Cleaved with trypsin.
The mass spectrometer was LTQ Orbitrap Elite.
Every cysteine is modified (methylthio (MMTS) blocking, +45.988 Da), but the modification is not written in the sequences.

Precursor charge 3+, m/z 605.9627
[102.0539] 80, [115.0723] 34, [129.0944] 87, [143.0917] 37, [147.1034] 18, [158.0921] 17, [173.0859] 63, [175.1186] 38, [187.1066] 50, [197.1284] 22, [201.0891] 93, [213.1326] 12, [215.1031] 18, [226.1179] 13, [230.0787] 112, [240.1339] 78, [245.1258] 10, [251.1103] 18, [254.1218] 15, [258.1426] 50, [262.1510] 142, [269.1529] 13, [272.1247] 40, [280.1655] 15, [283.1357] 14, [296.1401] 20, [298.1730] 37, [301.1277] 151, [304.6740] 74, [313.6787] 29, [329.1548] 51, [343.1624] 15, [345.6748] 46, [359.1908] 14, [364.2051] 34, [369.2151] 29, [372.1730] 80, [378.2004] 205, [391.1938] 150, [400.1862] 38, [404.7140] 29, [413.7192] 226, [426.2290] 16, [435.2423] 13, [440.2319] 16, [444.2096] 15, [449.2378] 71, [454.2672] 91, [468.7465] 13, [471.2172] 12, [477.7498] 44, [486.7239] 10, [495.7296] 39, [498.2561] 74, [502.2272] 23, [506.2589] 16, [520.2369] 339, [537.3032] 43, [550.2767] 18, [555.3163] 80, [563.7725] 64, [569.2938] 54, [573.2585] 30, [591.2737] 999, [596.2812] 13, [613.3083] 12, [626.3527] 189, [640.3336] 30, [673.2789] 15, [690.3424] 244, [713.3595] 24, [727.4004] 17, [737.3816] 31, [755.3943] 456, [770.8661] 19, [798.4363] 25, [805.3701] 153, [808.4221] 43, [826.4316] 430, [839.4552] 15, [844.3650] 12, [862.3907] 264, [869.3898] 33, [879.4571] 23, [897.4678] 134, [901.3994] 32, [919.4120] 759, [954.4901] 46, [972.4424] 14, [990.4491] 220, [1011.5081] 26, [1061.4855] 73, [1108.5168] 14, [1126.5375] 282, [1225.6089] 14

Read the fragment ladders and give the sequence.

The neutral mass is 1814.866 Da for the 3+ precursor at m/z 605.9627.

y series from the C-terminal end, starting value H2O + H+ (19.018):
y1 175.1186: +156.1008 = R
y2 262.1510: +87.0324 = S
y3 391.1938: +129.0428 = E
y4 520.2369: +129.0431 = E
y5 591.2737: +71.0368 = A
y6 690.3424: +99.0687 = V
y7 805.3701: +115.0277 = D
y8 862.3907: +57.0206 = G
y9 919.4120: +57.0213 = G
y10 990.4491: +71.0371 = A
y11 1061.4855: +71.0364 = A
Subtract the last y ion from the whole peptide (MH+): 754.39 = residues not identified by this step

The b-ion series, read from the N-terminus, with a start of 1.007 (one proton):
b2 258.1426: +257.1353 = tentatively A + W, or E + K, or R + T, order unknown
b4 454.2672: +196.1246 = tentatively P + V, order unknown
b5 555.3163: +101.0491 = T
b6 626.3527: +71.0364 = A
b7 755.3943: +129.0416 = E
b8 826.4316: +71.0373 = A
b9 897.4678: +71.0362 = A
b10 954.4901: +57.0223 = G
b11 1011.5081: +57.0180 = G
b12 1126.5375: +115.0294 = D
b13 1225.6089: +99.0714 = V

Reading, N- to C-terminus: [257.1353][196.1246]TAEAAGGDVAEESR (unresolved stretches are given as masses).

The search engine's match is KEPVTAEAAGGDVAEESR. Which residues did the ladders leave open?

The gap of 257.1353 is KE, calculated 257.138.
The gap of 196.1246 is PV, calculated 196.121.
Total: 1814.865 Da calculated, 1814.866 Da from the precursor.

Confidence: 99%
What each peak is: 102.0539 -> Imm-E; 158.0921 -> y1-17; 175.1186 -> y1; 187.1066 -> internal DV-28; 197.1284 -> internal PV; 201.0891 -> internal AE; 215.1031 -> internal DV; 230.0787 -> internal GGD; 240.1339 -> b2-18; 245.1258 -> y2-17; 258.1426 -> b2; 262.1510 -> y2; 269.1529 -> b5-18^2+; 272.1247 -> internal AEA; 296.1401 -> y5^2+; 304.6740 -> b6-18^2+; 313.6787 -> b6^2+; 343.1624 -> internal AEAA; 345.6748 -> y6^2+; 369.2151 -> internal PVTA; 378.2004 -> b7^2+; 391.1938 -> y3; 404.7140 -> b8-18^2+; 413.7192 -> b8^2+; 440.2319 -> b9-18^2+; 449.2378 -> b9^2+; 454.2672 -> b4; 468.7465 -> b10-18^2+; 477.7498 -> b10^2+; 486.7239 -> y10-18^2+; 495.7296 -> y10^2+; 498.2561 -> internal PVTAE; 502.2272 -> y4-18; 506.2589 -> b11^2+; 520.2369 -> y4; 537.3032 -> b5-18; 555.3163 -> b5; 563.7725 -> b12^2+; 569.2938 -> internal PVTAEA; 573.2585 -> y5-18; 591.2737 -> y5; 613.3083 -> b13^2+; 626.3527 -> b6; 690.3424 -> y6; 727.4004 -> a7; 737.3816 -> b7-18; 755.3943 -> b7; 770.8661 -> y16-18^2+; 798.4363 -> a8; 805.3701 -> y7; 808.4221 -> b8-18; 826.4316 -> b8; 862.3907 -> y8; 879.4571 -> b9-18; 897.4678 -> b9; 901.3994 -> y9-18; 919.4120 -> y9; 954.4901 -> b10; 972.4424 -> y10-18; 990.4491 -> y10; 1011.5081 -> b11; 1061.4855 -> y11; 1126.5375 -> b12; 1225.6089 -> b13